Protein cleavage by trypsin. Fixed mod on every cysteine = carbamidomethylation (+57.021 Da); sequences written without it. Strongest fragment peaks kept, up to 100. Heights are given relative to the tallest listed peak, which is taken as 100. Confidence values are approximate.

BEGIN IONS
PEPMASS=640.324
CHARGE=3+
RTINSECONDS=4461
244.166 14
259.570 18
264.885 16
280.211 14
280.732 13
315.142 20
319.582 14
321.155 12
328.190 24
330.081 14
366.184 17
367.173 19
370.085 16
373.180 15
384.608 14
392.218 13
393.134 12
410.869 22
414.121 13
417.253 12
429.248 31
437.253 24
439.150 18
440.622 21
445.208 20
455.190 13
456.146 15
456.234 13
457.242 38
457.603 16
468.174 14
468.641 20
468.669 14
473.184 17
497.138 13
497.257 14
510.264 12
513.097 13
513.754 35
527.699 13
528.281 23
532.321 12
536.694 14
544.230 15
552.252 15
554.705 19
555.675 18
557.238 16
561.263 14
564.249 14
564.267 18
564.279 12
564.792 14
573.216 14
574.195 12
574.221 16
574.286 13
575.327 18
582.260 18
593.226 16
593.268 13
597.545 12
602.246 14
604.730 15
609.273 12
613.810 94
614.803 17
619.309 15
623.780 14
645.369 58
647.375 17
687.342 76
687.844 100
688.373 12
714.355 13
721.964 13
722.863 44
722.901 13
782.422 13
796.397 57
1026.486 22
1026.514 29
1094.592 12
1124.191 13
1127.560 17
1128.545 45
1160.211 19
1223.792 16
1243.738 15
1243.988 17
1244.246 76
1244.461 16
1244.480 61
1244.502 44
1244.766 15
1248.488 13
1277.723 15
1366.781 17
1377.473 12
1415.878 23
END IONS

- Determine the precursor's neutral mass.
  Take the m/z, subtract 1.00728, multiply what remains by 3, and you get 1917.950 Da.

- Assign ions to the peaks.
  645.37,y6
782.42,y7
456.23,y8^2+
1026.49,y9
513.75,y9^2+
1127.56,y10
564.28,y10^2+
613.81,y11^2+
687.34,y12^2+
722.86,y13^2+
796.40,y14^2+
328.19,b3
429.25,y4-NH3
714.36,y13-NH3^2+
457.24,b4-H2O
528.28,b5-H2O
366.18,internal FAF
417.25,internal VVFA
687.84,y12^2+ isotope

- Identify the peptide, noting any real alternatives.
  {"EVVFAFVTDEHAQGTLR": "confident, 99%"}

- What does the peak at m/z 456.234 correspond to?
  For m/z 456.234, the assignment is y8^2+: the last 8 residues (EHAQGTLR), charge 2+.

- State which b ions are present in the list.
  b3.